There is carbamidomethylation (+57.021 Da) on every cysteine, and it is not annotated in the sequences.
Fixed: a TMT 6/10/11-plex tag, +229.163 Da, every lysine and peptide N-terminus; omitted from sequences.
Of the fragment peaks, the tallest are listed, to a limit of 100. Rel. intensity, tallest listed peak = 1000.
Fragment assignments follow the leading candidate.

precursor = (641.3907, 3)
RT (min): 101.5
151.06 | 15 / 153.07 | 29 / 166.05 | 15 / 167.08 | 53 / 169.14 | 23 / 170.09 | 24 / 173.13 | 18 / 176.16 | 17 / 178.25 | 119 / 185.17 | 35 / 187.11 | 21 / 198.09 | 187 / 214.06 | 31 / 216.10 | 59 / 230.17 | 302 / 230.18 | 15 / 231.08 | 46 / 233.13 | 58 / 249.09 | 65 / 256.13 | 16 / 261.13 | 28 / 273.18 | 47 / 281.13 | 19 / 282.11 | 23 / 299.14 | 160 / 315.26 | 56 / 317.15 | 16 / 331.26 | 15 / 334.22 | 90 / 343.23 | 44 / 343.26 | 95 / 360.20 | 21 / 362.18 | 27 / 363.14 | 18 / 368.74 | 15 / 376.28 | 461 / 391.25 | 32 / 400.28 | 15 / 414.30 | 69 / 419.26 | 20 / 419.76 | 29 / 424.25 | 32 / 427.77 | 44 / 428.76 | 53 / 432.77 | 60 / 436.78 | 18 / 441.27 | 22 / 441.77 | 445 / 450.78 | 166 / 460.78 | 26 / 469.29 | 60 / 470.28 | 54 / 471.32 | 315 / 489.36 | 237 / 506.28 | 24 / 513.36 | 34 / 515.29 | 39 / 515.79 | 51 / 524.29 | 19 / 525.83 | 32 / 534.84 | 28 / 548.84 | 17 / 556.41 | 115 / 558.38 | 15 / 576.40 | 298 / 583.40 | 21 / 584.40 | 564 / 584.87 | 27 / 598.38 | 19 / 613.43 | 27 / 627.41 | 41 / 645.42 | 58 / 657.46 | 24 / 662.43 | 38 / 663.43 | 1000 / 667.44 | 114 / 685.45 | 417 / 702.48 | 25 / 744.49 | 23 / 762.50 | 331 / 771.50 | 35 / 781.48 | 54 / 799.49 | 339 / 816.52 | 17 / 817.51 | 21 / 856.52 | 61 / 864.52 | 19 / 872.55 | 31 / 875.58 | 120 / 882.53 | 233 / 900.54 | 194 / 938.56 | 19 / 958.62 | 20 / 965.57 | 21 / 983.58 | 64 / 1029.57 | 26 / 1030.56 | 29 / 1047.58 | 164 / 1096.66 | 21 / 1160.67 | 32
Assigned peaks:
* 187.11 = internal-VS
* 198.09 = internal-TN-18
* 216.10 = internal-TN
* 230.17 = intact tag
* 231.08 = internal-TM(ox)-18
* 233.13 = internal-M(ox)L-28
* 249.09 = internal-TM(ox)
* 261.13 = internal-M(ox)L
* 299.14 = internal-TNT-18
* 315.26 = a1
* 317.15 = internal-TNT
* 343.26 = b1
* 360.20 = internal-M(ox)LV
* 362.18 = internal-TM(ox)L
* 363.14 = internal-NTM(ox)
* 376.28 = y1
* 414.30 = b2
* 471.32 = b3
* 489.36 = y2
* 556.41 = a4
* 558.38 = y3-18
* 576.40 = y3
* 584.40 = b4
* 645.42 = y4-18
* 657.46 = a5
* 663.43 = y4
* 667.44 = b5-18
* 685.45 = b5
* 744.49 = y5-18
* 762.50 = y5
* 771.50 = a6
* 781.48 = b6-18
* 799.49 = b6
* 872.55 = a7
* 875.58 = y6
* 882.53 = b7-18
* 900.54 = b7
* 958.62 = y7-64
* 983.58 = b8-64
* 1029.57 = b8-18
* 1030.56 = b8-17
* 1047.58 = b8
* 1096.66 = b9-64
* 1160.67 = b9
Top candidate: IAGITNTM(ox)LVSSLK
Certainty: 99%
Formula: C79[13C]8H154N18[15N]2O25S; Calculated mass: 1921.1324 Da; Share of listed intensity explained: 74%; Bond coverage: 13 of 13; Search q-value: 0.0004; From protein: Transcriptional regulator, HxlR family (Dhaf_0014, B8FXX8); Measured neutral mass: 1921.150 Da

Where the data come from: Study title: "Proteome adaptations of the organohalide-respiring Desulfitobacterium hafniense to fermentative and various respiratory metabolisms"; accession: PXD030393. Species: Desulfitobacterium hafniense DCB-2. Conditions of this sample: strain: DCB-2; material: cells; extract: OFF-Gel peptide fraction; fraction: 12. Digest: trypsin. Fragment spectra were generated by HCD and measured on Orbitrap Fusion Lumos.